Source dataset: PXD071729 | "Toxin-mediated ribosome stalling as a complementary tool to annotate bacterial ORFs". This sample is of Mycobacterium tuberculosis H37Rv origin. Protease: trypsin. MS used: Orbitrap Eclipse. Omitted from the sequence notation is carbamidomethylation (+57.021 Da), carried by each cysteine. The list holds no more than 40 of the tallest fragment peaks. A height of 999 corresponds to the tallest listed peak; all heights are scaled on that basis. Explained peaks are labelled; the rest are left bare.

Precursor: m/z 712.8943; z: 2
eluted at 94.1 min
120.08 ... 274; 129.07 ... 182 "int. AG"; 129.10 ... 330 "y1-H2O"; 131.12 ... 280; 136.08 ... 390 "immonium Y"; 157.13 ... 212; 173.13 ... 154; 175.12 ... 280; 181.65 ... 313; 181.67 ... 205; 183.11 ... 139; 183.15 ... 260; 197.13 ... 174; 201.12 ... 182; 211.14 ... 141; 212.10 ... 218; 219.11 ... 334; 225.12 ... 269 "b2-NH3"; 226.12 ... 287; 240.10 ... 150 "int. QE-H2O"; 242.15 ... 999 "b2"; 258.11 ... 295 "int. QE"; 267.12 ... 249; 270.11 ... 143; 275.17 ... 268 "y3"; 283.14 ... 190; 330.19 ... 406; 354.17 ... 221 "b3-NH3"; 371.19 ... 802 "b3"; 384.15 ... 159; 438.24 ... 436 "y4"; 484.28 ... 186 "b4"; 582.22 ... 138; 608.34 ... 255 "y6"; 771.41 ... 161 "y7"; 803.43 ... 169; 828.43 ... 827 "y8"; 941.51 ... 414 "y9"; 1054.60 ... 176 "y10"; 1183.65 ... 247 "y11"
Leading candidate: LQELIGYGLYAGK
Chance of being right: 99%
Modifications: none
Mass error: +2.1 ppm
Matched intensity: 57%
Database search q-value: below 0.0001
Taxon: Mycobacterium tuberculosis
Neutral mass: 1423.774 Da
Order taken from the database: L1-Q2, G8-L9, A11-K13